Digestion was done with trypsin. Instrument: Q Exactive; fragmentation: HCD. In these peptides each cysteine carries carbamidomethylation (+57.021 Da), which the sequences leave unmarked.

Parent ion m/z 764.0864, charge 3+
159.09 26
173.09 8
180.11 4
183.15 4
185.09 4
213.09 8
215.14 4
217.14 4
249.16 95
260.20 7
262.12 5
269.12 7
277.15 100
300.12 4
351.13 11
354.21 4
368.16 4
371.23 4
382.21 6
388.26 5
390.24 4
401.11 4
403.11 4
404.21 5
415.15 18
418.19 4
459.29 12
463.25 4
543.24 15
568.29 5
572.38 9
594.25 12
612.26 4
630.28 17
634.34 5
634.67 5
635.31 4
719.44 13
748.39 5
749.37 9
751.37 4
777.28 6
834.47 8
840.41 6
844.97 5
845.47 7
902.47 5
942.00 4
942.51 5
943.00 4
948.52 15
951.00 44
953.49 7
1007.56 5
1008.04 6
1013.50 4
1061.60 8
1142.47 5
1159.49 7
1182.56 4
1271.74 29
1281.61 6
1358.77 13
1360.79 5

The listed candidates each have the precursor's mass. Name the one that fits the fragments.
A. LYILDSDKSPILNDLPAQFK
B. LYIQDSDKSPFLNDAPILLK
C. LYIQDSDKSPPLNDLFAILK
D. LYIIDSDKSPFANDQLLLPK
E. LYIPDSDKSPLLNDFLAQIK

Choice E, LYIPDSDKSPLLNDFLAQIK.

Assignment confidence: 99%
Assignments: 260.20: y2, 388.26: y3, 459.29: y4, 572.38: y5, 719.44: y6, 834.47: y7, 948.52: y8, 1061.60: y9, 1271.74: y11, 1358.77: y12, 844.97: y15(2+), 902.47: y16(2+), 951.00: y17(2+), 634.34: y17(3+), 1007.56: y18(2+), 277.15: b2, 390.24: b3, 371.23: y3-17, 942.00: y17-18(2+), 943.00: b17-18(2+), 249.16: a2, 185.09: internal SP, 213.09: internal PD, 300.12: internal PDS, 415.15: internal PDSD, 418.19: internal SDKS, 543.24: internal PDSDK, 630.28: internal PDSDKS, 845.47: y15(2+) iso1